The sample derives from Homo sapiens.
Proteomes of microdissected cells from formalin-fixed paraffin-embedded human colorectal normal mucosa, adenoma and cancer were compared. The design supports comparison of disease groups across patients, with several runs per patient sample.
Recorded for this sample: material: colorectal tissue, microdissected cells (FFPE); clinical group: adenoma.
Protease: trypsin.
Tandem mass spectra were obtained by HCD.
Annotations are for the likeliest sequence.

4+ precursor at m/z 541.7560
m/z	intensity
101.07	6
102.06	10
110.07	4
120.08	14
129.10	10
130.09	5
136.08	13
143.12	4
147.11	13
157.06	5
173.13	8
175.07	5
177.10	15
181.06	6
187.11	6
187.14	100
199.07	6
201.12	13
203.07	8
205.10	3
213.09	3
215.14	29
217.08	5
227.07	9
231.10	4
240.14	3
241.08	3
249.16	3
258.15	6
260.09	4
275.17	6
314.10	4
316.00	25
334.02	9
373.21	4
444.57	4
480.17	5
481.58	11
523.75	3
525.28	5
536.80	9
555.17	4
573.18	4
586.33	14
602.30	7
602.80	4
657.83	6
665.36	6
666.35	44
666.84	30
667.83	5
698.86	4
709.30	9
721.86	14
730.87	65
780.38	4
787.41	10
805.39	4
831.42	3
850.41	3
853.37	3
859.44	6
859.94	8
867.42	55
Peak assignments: 147.11: y1, 275.17: y2, 536.80: y8^2, 586.33: y9^2, 666.35: y10^2, 444.57: y10^3, 730.87: y11^2, 787.41: y12^2, 525.28: y12^3, 859.44: y14^2, 129.10: y1-18, 130.09: y1-17, 258.15: y2-17, 657.83: y10-17^2, 721.86: y11-18^2, 227.07: b2-18, 314.10: b3-18, 573.18: b6-18, 102.06: a1, 217.08: a2, 260.09: internal SDG, 101.07: Imm-Q, 859.94: y14^2 iso1
Leading candidate: EDSDGSIEC[+57.0215]VNEERRLQK
Match probability: 0.90
Modifications: carbamidomethylation on C9 | Chemical formula: C85H142N28O36S | Theoretical neutral mass: 2162.9862 Da | Matched intensity: 37% | Protein match: Integrin alpha-11 (ITGA11, Q9UKX5) | Organism: Homo sapiens | Measured neutral mass: 2162.995 Da | Residues whose order the peaks leave open: E1-D4, G5-S6, N11-L16